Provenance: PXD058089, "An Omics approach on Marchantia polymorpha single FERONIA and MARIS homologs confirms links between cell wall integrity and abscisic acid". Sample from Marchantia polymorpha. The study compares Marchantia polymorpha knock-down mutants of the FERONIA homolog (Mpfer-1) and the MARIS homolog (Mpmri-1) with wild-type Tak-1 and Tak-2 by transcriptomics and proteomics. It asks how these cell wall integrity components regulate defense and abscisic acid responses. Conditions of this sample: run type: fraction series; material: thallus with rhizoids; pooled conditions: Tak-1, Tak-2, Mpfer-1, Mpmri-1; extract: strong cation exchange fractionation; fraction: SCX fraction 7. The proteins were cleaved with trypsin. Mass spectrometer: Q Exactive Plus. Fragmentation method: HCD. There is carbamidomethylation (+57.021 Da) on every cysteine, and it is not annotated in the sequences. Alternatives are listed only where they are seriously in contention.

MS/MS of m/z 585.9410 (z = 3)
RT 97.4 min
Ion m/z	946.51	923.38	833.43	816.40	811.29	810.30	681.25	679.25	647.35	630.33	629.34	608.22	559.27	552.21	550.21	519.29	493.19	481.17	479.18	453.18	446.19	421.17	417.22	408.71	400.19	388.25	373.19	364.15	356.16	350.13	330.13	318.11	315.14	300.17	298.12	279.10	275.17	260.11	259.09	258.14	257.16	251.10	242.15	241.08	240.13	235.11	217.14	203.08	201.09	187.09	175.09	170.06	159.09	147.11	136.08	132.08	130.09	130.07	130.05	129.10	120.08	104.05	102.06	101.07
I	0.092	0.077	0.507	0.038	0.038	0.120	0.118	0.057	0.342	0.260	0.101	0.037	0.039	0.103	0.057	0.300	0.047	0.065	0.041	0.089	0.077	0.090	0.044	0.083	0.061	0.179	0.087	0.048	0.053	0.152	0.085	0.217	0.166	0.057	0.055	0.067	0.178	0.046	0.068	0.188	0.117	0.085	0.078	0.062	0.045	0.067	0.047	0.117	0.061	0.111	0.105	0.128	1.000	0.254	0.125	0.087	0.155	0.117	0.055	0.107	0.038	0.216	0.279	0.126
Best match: MADYAEELWQMLQK
Est. probability: 99%
Alternative assignments: nothing close
Chemical formula: C78H118N18O24S2
Calculated monoisotopic mass: 1754.8008 Da
Share of listed intensity explained: 86%
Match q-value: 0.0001
Organism: Marchantia polymorpha
Neutral mass: 1754.801 Da
Order not fixed by the main ion series: M1-A2
Marked peaks:
101.07,imm Q
102.06,imm E
104.05,imm M
129.10,y1-H2O
130.09,y1-NH3
136.08,imm Y
147.11,y1
159.09,imm W
175.09,a2
201.09,int(AE)
203.08,b2
235.11,int(YA)
241.08,int(EE-H2O)
242.15,int(LQ)
251.10,int(DY-CO)
257.16,y2-H2O
258.14,y2-NH3
259.09,int(EE)
260.11,int(QM)
275.17,y2
279.10,int(DY)
300.17,int(LW)
315.14,int(WQ)
318.11,b3
330.13,int(AEE)
350.13,int(ADY)
364.15,int(YAE)
373.19,int(QML)
388.25,y3
408.71,y6-NH3++
417.22,y6++
421.17,int(ADYA)
446.19,int(WQM)
453.18,a4
481.17,b4
493.19,int(YAEE)
519.29,y4
552.21,b5
559.27,int(LWQM)
630.33,y5-NH3
647.35,y5
681.25,b6
810.30,b7
816.40,y6-NH3
833.43,y6
923.38,b8
946.51,y7